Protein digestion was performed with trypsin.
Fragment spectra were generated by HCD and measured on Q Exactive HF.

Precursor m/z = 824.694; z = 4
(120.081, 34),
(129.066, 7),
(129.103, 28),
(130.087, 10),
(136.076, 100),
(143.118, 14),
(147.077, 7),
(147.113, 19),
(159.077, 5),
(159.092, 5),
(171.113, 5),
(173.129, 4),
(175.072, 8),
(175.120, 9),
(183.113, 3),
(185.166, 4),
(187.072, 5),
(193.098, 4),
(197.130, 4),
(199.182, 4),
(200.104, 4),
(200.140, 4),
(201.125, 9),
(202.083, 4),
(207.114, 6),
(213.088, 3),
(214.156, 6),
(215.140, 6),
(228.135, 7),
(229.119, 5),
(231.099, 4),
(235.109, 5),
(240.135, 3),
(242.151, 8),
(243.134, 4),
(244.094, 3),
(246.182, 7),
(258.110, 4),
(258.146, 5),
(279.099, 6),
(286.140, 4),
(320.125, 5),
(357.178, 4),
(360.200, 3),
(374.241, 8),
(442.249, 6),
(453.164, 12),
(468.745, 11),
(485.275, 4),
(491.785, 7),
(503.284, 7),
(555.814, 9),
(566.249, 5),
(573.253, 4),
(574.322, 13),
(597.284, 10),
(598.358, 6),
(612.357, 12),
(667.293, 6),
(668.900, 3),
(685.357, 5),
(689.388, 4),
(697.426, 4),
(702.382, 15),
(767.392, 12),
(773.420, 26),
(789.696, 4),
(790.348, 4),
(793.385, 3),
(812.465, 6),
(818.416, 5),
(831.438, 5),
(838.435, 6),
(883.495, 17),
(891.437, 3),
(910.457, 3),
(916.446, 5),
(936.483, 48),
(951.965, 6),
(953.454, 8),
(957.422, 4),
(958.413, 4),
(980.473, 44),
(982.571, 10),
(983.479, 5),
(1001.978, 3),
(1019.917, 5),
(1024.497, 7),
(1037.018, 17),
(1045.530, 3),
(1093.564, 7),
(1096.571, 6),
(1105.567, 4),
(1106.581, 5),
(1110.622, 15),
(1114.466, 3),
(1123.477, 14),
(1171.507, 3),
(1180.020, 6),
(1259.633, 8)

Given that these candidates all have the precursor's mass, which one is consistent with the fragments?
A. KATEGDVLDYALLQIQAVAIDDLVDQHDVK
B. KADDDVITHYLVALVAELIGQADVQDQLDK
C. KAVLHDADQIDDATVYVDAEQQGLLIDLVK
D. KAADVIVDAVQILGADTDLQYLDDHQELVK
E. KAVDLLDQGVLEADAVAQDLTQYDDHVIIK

It is D, KAADVIVDAVQILGADTDLQYLDDHQELVK.

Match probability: 99%
Labelled peaks: 129.103 -> y1-18 | 130.087 -> y1-17 | 136.076 -> immonium Y | 147.113 -> y1 | 183.113 -> b2-17 | 200.140 -> b2 | 242.151 -> int LGA | 244.094 -> int GAD | 246.182 -> y2 | 258.110 -> int AAD | 286.140 -> int ADV | 357.178 -> int DLQ | 442.249 -> b9^2 | 485.275 -> b5 | 491.785 -> b10^2 | 555.814 -> b11^2 | 598.358 -> b6 | 612.357 -> b12^2 | 668.900 -> b13^2 | 697.426 -> b7 | 812.465 -> b8 | 883.495 -> b9 | 916.446 -> y15^2 | 951.965 -> y16^2 | 980.473 -> y17^2 | 982.571 -> b10 | 983.479 -> y8 | 1037.018 -> y18^2 | 1093.564 -> y19^2 | 1096.571 -> y9 | 1110.622 -> b11 | 1259.633 -> y10